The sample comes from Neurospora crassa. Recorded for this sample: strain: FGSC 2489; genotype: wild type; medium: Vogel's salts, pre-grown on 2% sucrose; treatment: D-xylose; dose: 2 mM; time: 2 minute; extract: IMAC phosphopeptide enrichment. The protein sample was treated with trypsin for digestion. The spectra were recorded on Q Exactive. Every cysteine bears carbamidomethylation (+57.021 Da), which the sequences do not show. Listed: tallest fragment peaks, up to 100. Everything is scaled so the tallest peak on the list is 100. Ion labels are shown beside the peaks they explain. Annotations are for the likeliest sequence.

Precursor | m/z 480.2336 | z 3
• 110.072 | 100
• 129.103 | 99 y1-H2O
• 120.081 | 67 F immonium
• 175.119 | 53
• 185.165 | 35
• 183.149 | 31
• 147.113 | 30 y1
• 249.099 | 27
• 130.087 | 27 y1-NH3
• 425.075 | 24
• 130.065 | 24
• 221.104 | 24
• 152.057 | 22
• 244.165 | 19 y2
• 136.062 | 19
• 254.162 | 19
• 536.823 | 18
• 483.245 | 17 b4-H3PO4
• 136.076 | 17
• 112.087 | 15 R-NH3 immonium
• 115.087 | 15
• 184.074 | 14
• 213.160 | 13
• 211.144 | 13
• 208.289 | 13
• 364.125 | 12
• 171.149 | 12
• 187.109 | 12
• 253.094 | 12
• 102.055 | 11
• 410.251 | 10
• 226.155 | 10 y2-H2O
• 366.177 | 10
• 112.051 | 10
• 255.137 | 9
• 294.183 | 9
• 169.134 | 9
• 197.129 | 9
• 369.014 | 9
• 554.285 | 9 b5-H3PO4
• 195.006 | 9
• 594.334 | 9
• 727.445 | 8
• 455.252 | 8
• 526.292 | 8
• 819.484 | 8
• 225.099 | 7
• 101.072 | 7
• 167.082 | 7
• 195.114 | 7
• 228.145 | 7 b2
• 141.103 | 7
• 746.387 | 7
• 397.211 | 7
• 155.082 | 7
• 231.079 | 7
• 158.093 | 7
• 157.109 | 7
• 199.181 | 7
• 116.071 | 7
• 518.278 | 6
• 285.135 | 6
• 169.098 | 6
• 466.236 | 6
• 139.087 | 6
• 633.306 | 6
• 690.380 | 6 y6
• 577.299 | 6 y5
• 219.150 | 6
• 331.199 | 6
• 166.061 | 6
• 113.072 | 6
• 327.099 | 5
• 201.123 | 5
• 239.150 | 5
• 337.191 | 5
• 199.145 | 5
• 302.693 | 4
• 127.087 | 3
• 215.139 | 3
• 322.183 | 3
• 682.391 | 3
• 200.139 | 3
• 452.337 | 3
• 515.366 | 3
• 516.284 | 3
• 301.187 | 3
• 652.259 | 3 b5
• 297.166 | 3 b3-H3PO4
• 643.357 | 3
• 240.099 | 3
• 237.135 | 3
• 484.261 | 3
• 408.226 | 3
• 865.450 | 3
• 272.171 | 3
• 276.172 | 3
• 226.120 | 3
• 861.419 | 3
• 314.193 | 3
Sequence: RAS(+79.97)WAPLADFPK
Probability: 0.99
Elemental formula: C64H96N17O19P; Calculated mass: 1437.6806 Da; Matched intensity: 26%; Neutral mass: 1437.679 Da